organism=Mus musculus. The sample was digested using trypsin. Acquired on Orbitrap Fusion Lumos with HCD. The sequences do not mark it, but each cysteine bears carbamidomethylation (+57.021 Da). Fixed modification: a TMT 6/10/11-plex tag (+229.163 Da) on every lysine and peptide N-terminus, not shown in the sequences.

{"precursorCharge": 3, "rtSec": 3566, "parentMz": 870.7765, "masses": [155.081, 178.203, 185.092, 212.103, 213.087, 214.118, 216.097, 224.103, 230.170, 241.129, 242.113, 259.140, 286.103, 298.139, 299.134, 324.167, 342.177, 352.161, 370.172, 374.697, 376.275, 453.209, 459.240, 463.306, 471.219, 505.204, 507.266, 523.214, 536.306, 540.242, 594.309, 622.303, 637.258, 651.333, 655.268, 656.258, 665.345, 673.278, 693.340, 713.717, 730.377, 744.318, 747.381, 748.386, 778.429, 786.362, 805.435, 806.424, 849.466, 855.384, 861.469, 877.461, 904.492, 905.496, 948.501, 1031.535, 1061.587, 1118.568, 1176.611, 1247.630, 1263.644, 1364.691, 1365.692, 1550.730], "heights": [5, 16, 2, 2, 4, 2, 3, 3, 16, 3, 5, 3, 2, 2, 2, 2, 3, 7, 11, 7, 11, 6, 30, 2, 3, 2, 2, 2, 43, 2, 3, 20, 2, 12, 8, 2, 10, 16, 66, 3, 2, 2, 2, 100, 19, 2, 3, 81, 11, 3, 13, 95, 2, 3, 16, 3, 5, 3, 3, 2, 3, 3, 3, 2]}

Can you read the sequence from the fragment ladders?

The precursor appears at m/z 870.7765 with charge 3+; its neutral mass is 2609.308 Da.

y series, read from the C-terminus, starting from water plus a proton (19.018):
y1 376.275: +357.257 = K(+229.16)
y2 536.306: +160.031 = C(+57.02)
y3 651.333: +115.027 = D
y4 748.386: +97.053 = P
y5 861.469: +113.083 = L/I
y6 948.501: +87.032 = S
y7 1061.587: +113.086 = L/I
y8 1176.611: +115.024 = D
y9 1263.644: +87.033 = S
y10 1364.691: +101.047 = T
The gap from the last y ion to the whole peptide (MH+) is 1245.62, which corresponds to a gap that this step does not resolve

With a proton (1.007) as the starting point, the b ladder from the N-terminus reads:
b? 459.240: +458.233 = a gap consistent with D + N, after taking off the terminal +229.16
b? 622.303: +163.063 = Y
b? 693.340: +71.037 = A
b? 806.424: +113.084 = L/I
b? 877.461: +71.037 = A
b? 1031.535: +154.074 = a gap consistent with G + P
b? 1118.568: +87.033 = S

b 1118.568 plus y 1364.691 differs from the neutral mass plus two protons by 128.06 = Q

Reading, N- to C-terminus: <gap 458.233>YALA<gap 154.074>SQTSDLSLPDCK (unresolved stretches are given as masses). Read L as L or I.

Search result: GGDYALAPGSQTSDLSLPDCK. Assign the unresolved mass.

- (tmt)-GGD: calculated 458.233, observed 458.233
- PG: calculated 154.074, observed 154.074
Whole peptide: calculated 2609.305 Da, measured 2609.308.

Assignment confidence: 0.99
Fragment ions: y4 = 748.386; b7 = 877.461; b6 = 806.424; b5 = 693.340; y2 = 536.306; b3 = 459.240; b4 = 622.303; a6 = 778.429; y6 = 948.501; intact tag = 230.170; y5 = 861.469; y3 = 651.333; y1 = 376.275; a7 = 849.466; internal PGSQ = 370.172; a5 = 665.345; y4^2 = 374.697; y7 = 1061.587; internal PG = 155.081; internal PGS = 242.113; internal PD = 213.087; b9 = 1031.535; y9 = 1263.644; internal PGS-H2O = 224.103; y8 = 1176.611; internal PGSQT = 471.219; a4 = 594.309; b10 = 1118.568; internal SQ = 216.097; y10 isotope = 1365.692; y10 = 1364.691; y4-H2O = 730.377; internal PD-CO = 185.092